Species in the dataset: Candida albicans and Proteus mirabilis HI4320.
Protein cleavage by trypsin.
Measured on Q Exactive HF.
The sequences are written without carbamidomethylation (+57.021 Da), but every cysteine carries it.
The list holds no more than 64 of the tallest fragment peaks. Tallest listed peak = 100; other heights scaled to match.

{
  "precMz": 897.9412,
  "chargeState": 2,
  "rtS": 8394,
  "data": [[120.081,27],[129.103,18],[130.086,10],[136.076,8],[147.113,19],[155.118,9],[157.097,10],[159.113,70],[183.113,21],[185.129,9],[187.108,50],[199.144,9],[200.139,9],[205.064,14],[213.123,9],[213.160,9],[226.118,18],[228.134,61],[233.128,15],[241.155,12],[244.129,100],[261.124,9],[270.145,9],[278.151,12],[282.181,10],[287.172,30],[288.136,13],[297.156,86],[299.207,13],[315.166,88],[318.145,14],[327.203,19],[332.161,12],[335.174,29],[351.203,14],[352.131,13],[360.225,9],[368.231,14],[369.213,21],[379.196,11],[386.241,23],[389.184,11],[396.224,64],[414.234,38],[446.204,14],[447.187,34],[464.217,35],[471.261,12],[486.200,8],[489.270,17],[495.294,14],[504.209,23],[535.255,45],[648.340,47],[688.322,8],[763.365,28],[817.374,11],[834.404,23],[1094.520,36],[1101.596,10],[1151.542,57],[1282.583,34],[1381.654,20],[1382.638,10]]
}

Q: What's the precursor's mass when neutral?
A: With 1.00728 as the proton mass, (m/z − 1.00728) × 2 = 1793.868 Da.

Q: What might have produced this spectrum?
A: SVGAVVMGPYADLAEGMK (prob. 99%)

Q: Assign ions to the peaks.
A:
| m/z | ion |
|---|---|
| 244.13 | b(3) |
| 315.17 | b(4) |
| 297.16 | b(4)-H2O |
| 159.11 | a(2) |
| 396.22 | b(5)-H2O |
| 228.13 | VGA internal |
| 1151.54 | y(11) |
| 187.11 | b(2) |
| 648.34 | y(6) |
| 535.26 | y(5) |
| 414.23 | b(5) |
| 1094.52 | y(10) |
| 464.22 | y(4) |
| 447.19 | y(4)-NH3 |
| 1282.58 | y(12) |
| 287.17 | a(4) |
| 335.17 | y(3) |
| 763.37 | y(7) |
| 834.40 | y(8) |
| 386.24 | a(5) |
| 1381.65 | y(13) |
| 147.11 | y(1) |
| 327.20 | VGAV internal |
| 129.10 | y(1)-H2O |
| 226.12 | b(3)-H2O |
| 495.29 | b(6)-H2O |
| 318.15 | y(3)-NH3 |
| 446.20 | y(4)-H2O |
| 288.14 | VMG internal |
| 278.15 | y(2) |
| 332.16 | PYA internal |
| 817.37 | y(8)-NH3 |
| 389.18 | GPYA internal |
| 157.10 | VG internal |
| 130.09 | y(1)-NH3 |
| 261.12 | y(2)-NH3 |
| 199.14 | VV internal |
| 185.13 | LA internal |
| 136.08 | Imm-Y |

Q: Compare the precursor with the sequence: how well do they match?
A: The mass error is -0.7 ppm, as the calculated m/z is 897.9419.

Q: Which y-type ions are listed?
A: y1, y2, y3, y4, y5, y6, y7, y8, y10, y11, y12 and y13.

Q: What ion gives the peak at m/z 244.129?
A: mz=244.129; ion=b(3); description=the first 3 residues (SVG), charge 1+

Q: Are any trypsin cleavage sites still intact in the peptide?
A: None were missed.